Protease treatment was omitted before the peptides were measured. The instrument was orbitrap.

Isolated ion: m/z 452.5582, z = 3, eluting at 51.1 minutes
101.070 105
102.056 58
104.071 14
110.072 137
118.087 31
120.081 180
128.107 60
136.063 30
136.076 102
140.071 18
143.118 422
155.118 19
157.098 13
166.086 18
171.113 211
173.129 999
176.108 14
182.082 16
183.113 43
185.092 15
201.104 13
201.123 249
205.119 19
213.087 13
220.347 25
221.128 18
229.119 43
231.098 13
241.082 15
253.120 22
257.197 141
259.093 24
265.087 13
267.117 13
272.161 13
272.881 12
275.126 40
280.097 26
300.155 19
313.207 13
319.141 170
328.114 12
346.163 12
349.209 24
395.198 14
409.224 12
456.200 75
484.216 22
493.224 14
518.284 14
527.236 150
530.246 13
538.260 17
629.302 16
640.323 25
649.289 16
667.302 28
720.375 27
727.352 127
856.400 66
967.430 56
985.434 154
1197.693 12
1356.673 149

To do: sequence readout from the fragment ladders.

Converting the precursor at m/z 452.5582 (3+) to neutral mass gives 1354.653 Da.

The y ions, taken from the C-terminus, build up from water plus a proton (19.018):
y1 182.082: +163.064 = Y
y2 319.141: +137.059 = H
y3 456.200: +137.059 = H
y4 527.236: +71.036 = A
y5 640.323: +113.087 = L/I
y6 727.352: +87.029 = S
y7 856.400: +129.048 = E
y8 985.434: +129.034 = E
Mass difference, last y ion to MH+: 370.23 = an unresolved gap

b series (read from the N-terminus; start 1.007, a proton):
b2 201.123: +200.116 = a mass that would fit L/I + S, or T + V
b3 272.161: +71.038 = A

Across the two ladders, b 272.161 to the complement of y 985.434: 99.07 = V

These singly charged ions give only part of the sequence: [200.116 Da]AVEESLAHHY. L = Leu or Ile.

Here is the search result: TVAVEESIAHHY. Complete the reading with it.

- TV: calculated 200.116, observed 200.116
Whole peptide: calculated 1354.652 Da, measured 1354.653.

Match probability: 0.99
Peak annotations:
- a2, 173.129
- internal VA-CO, 143.118
- b2, 201.123
- internal VA, 171.113
- y2, 319.141
- y8, 985.434
- y4, 527.236
- imm H, 110.072
- y6, 727.352
- imm Y, 136.076
- y3, 456.200
- y7, 856.400
- imm E, 102.056
- y8-H2O, 967.430
- b2-H2O, 183.113
- internal VE, 229.119
- internal HH, 275.126
- y5, 640.323
- internal EE, 259.093
- y8-H2O(2+), 484.216
- internal AVE, 300.155
- y1, 182.082
- internal EE-H2O, 241.082
- y8(2+), 493.224
- b3, 272.161
- internal EE-CO, 231.098
- internal AHH, 346.163